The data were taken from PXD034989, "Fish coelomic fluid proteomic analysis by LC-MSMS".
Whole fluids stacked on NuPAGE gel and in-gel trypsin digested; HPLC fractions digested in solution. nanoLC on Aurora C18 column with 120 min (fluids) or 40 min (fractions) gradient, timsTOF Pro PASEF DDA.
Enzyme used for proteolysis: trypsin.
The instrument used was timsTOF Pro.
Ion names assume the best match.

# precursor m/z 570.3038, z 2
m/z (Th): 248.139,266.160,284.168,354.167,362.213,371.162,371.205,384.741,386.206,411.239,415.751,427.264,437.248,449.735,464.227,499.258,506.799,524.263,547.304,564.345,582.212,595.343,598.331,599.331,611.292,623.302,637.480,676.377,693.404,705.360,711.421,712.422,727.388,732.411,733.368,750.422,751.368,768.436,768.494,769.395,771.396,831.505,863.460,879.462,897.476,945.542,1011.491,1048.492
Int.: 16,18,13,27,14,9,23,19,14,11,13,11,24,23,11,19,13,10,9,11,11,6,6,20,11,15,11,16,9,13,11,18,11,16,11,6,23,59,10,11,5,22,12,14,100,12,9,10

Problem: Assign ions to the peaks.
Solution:
284.168,y2 +HK
371.205,y3 +S
499.258,y4 +Q
598.331,y5 +V
711.421,y6 +L
768.436,y7 +G
897.476,y8 +E
769.395,b7
266.160,y2-H2O
693.404,y6-H2O
750.422,y7-H2O
879.462,y8-H2O
354.167,b3-H2O
524.263,b5-H2O

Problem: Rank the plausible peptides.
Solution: ELEGLVQSHK
Confidence: 99%